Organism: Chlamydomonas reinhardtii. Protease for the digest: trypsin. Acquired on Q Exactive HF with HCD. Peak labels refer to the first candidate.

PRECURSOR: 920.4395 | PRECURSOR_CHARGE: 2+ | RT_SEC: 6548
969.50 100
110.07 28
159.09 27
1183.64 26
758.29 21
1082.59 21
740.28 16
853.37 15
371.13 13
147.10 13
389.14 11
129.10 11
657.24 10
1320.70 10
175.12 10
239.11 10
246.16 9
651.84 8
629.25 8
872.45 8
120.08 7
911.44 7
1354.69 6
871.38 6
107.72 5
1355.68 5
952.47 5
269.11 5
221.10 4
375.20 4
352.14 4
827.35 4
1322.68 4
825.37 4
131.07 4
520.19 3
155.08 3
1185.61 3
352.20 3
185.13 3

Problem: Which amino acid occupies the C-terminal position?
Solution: Arginine (R).

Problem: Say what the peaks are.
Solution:
imm. H: 110.07
imm. W: 159.09
y1: 175.12
internal HT-H2O: 221.10
internal HT: 239.11
y2: 246.16
internal MH: 269.11
internal HTL: 352.20
b3-H2O: 371.13
y3: 375.20
b3: 389.14
b4: 520.19
a5: 629.25
y12-H2O^2: 651.84
b5: 657.24
b6-H2O: 740.28
b6: 758.29
b7-H2O: 853.37
b7: 871.38
y8: 872.45
parent-H2O^2: 911.44
y9-NH3: 952.47
y9: 969.50
y10: 1082.59
y11: 1183.64
y12: 1320.70

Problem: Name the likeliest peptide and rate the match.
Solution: DSWMHTLPPTLGEEAR - very high

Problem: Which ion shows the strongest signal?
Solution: Ion: y9. m/z: 969.50. Corresponds to the last 9 residues (PPTLGEEAR), charge 1+.

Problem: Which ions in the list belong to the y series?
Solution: y1, y2, y3, y8, y9, y10, y11 and y12.